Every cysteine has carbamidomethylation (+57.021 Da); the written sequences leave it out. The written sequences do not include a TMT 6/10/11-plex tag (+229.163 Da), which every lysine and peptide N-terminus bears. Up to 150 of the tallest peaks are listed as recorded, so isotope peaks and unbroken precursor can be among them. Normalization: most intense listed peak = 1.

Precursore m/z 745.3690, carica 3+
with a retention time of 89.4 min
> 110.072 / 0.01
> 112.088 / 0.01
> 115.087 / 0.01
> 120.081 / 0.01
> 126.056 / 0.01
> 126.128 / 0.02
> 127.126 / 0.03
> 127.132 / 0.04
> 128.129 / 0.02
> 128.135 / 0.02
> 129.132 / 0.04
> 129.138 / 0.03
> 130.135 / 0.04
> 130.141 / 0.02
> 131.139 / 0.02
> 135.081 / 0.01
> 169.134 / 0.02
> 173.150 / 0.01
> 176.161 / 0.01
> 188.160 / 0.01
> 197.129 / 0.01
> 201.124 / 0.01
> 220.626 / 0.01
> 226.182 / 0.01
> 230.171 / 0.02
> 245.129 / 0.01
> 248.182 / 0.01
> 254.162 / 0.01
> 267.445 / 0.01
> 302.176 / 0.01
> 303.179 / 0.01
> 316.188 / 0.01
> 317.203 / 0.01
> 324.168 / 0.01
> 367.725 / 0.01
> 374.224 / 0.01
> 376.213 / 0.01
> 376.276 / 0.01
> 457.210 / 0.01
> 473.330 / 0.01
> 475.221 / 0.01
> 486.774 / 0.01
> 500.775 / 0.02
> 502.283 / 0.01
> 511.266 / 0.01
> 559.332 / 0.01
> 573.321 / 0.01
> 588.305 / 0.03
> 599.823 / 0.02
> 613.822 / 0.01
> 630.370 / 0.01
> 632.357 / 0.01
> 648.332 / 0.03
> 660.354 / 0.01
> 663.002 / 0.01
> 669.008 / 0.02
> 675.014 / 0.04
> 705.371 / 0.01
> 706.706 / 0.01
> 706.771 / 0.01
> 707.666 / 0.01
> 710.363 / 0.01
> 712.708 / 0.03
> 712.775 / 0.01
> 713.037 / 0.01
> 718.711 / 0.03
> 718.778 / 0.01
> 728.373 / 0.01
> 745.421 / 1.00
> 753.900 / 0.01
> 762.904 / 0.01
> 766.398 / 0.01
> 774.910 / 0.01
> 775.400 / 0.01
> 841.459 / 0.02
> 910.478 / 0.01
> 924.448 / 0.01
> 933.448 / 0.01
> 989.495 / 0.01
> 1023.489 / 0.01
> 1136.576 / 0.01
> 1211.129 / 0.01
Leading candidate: SGQASPSRPES(ph)PRPPFDL (0.99)
PTMs: phosphorylation on S11; Elemental formula: C91[13C]4H150N26[15N]O33P; Calculated monoisotopic mass: 2233.0732 Da; Share of listed intensity explained: 27%; Backbone bonds with an ion: 9 of 17; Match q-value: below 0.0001; Measured neutral mass: 2233.085 Da
Peak assignments: imm(R-NH3) 112.088, imm(F) 120.081, tag reporter 126.128, tag reporter 127.126, tag reporter 127.132, tag reporter 128.129, tag reporter 128.135, tag reporter 129.132, tag reporter 129.138, tag reporter 130.135, tag reporter 130.141, tag reporter 131.139, whole tag 230.171, b1 317.203, b2 374.224, internal-PPFD 457.210, b8++ 500.775, b3 502.283, b4 573.321, y5 588.305, b10++ 613.822, a5 632.357, b11-H3PO4++ 648.332, b5 660.354, internal-PRPPFD 710.363, precursor-H3PO4+++ 712.708, precursor-H3PO4+++ 13C 713.037, b13-H3PO4++ 774.910, y7 841.459, y8-H3PO4 910.478, y10-H3PO4 1136.576

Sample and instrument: The biological material was derived from Mus musculus. The sample: method: TMT labelled, phosphopeptide enrichment, LC-MS/MS. Enzymatic digestion was performed using trypsin. Fragmentation technique: HCD.